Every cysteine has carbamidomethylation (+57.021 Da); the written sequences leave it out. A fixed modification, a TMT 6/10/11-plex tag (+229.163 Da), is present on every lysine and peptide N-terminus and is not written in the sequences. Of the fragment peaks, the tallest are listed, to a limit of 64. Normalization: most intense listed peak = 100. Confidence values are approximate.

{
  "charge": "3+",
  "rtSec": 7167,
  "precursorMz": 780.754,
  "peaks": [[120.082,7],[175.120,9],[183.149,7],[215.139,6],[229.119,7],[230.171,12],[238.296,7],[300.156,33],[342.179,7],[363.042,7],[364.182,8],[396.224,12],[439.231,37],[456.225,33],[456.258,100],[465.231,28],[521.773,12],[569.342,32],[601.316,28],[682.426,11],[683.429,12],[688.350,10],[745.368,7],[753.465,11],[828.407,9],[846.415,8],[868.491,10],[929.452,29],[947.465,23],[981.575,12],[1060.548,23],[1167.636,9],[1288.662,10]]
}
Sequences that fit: {"EGNASGTTLLDALDAILPPSR": "99%"}
Modifications: only the fixed ones | Elemental formula: C98[13C]4H171N26[15N]O35 | Explained intensity: 77% | Cleavages seen: 15 of 20 | Source protein: Elongation factor 1-alpha (eef1a, Q92005) | Location: 220-240 | Taxon: Danio rerio | Precursor neutral mass: 2339.240 Da | Order taken from the database: E1-A4, P18-S20
Peak annotations: y1 = 175.120 | internal TL = 215.139 | internal LD = 229.119 | whole tag = 230.171 | internal LDA = 300.156 | y3-NH3 = 342.179 | y4-NH3 = 439.231 | y4 = 456.258 | y5 = 569.342 | b4 = 601.316 | y6 = 682.426 | b5 = 688.350 | b6 = 745.368 | y7 = 753.465 | b7-H2O = 828.407 | b7 = 846.415 | y8 = 868.491 | b8-H2O = 929.452 | b8 = 947.465 | y9 = 981.575 | b9 = 1060.548 | y11 = 1167.636 | b11 = 1288.662

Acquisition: The material is from Danio rerio. The sample: material: testis; time: 21 days exposure. Proteolysis: trypsin. Instrument | Q Exactive.